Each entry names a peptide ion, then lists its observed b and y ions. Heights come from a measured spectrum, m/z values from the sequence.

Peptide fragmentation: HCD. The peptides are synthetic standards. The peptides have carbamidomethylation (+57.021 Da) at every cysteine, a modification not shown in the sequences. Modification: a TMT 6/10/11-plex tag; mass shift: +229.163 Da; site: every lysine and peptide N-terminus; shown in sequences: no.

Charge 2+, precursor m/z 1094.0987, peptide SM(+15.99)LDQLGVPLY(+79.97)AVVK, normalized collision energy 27
317.20 : 3 b1,
376.28 : 46 y1,
464.24 : 5 b2,
475.34 : 16 y2,
574.41 : 6 y3,
577.32 : 5 b3,
645.45 : 6 y4,
692.35 : 43 b4,
820.41 : 12 b5,
888.48 : 5 y5,
933.49 : 27 b6,
990.51 : 11 b7,
1089.58 : 93 b8,
1098.62 : 100 y7,
1197.68 : 5 y8,
1254.71 : 23 y9,
1299.72 : 4 b10,
1367.79 : 10 y10,
1495.85 : 5 y11,
1712.85 : 4 b13,
1811.92 : 9 b14

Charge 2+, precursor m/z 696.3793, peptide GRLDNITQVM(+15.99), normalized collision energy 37
166.05 : 41 y1,
265.12 : 20 y2,
393.23 : 28 b5²⁺,
443.29 : 5 b2,
449.77 : 12 b6²⁺,
500.29 : 32 b7²⁺,
564.32 : 100 b8²⁺,
613.86 : 22 b9²⁺,
671.40 : 29 b4,
785.45 : 18 b5,
898.53 : 8 b6,
999.58 : 23 b7,
1127.64 : 29 b8

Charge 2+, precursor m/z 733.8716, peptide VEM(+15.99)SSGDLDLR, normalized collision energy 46
175.12 : 41 y1,
288.20 : 100 y2,
329.24 : 19 b1,
403.23 : 2 y3,
458.28 : 16 b2,
516.31 : 8 y4,
688.36 : 2 y6,
775.39 : 4 y7,
862.43 : 2 y8

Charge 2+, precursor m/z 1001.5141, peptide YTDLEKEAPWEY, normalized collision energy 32
393.23 : 17 b1,
494.28 : 7 b2,
497.20 : 3 y3,
594.26 : 24 y4,
604.85 : 16 b6²⁺,
609.31 : 48 b3,
665.29 : 6 y5,
669.37 : 75 b7²⁺,
704.89 : 100 b8²⁺,
722.39 : 8 b4,
753.42 : 24 b9²⁺,
846.46 : 46 b10²⁺,
851.43 : 24 b5,
910.98 : 100 b11²⁺,
1151.59 : 16 y7,
1208.69 : 7 b6,
1280.64 : 6 y8,
1337.74 : 28 b7,
1393.72 : 21 y9,
1408.77 : 36 b8,
1508.75 : 6 y10,
1609.79 : 9 y11

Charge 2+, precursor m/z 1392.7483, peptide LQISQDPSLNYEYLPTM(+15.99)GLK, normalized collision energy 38
343.25 : 55 b1,
376.28 : 57 y1,
471.31 : 100 b2,
489.36 : 10 y2,
546.38 : 32 y3,
584.40 : 41 b3,
671.43 : 23 b4,
693.42 : 3 y4,
799.49 : 17 b5,
891.52 : 21 y6,
914.51 : 97 b6,
1004.60 : 2 y7,
1011.57 : 1 b7,
1098.60 : 5 b8,
1167.66 : 2 y8,
1211.68 : 4 b9,
1325.73 : 3 b10,
1617.83 : 1 b12

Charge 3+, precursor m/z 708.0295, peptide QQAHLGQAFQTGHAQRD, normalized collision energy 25
347.70 : 57 b4²⁺,
404.24 : 44 b5²⁺,
418.20 : 14 y3,
432.75 : 24 b6²⁺,
486.29 : 7 b2,
489.24 : 21 y4,
496.78 : 93 b7²⁺,
530.25 : 7 y9²⁺,
532.30 : 100 b8²⁺,
557.32 : 15 b3,
565.77 : 10 y10²⁺,
605.83 : 59 b9²⁺,
626.30 : 24 y5,
658.31 : 20 y12²⁺,
669.86 : 57 b10²⁺,
683.32 : 39 y6,
694.38 : 46 b4,
714.85 : 36 y13²⁺,
720.38 : 33 b11²⁺,
748.89 : 17 b12²⁺,
783.38 : 13 y14²⁺,
784.37 : 55 y7,
807.47 : 12 b5,
817.42 : 25 b13²⁺,
818.90 : 8 y15²⁺,
852.94 : 9 b14²⁺,
912.43 : 48 y8,
916.97 : 14 b15²⁺,
1059.50 : 55 y9,
1130.53 : 42 y10,
1258.59 : 12 y11,
1315.61 : 33 y12

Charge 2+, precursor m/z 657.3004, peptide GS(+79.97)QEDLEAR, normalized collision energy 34
175.12 : 31 y1,
246.16 : 100 y2,
287.19 : 11 b1,
375.20 : 6 y3,
454.19 : 8 b2,
488.28 : 64 y4,
582.25 : 1 b3,
603.31 : 12 y5,
711.29 : 6 b4,
732.35 : 4 y6,
826.32 : 20 b5,
860.41 : 12 y7,
939.40 : 5 b6,
1068.44 : 10 b7,
1139.48 : 3 b8

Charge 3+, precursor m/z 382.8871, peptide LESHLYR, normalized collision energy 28
175.12 : 24 y1,
294.67 : 23 y4²⁺,
338.18 : 66 y2,
343.25 : 23 b1,
348.70 : 20 b4²⁺,
405.24 : 2 b5²⁺,
451.27 : 100 y3,
472.30 : 48 b2,
559.33 : 48 b3,
588.33 : 7 y4,
675.36 : 4 y5,
696.39 : 6 b4,
804.40 : 2 y6

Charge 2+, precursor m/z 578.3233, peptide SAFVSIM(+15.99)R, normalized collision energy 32
175.12 : 74 y1,
317.20 : 26 b1,
388.24 : 26 b2,
522.27 : 2 y4,
535.31 : 57 b3,
621.34 : 5 y5,
634.38 : 69 b4,
721.41 : 100 b5,
768.41 : 5 y6,
834.49 : 45 b6,
839.44 : 7 y7,
981.53 : 10 b7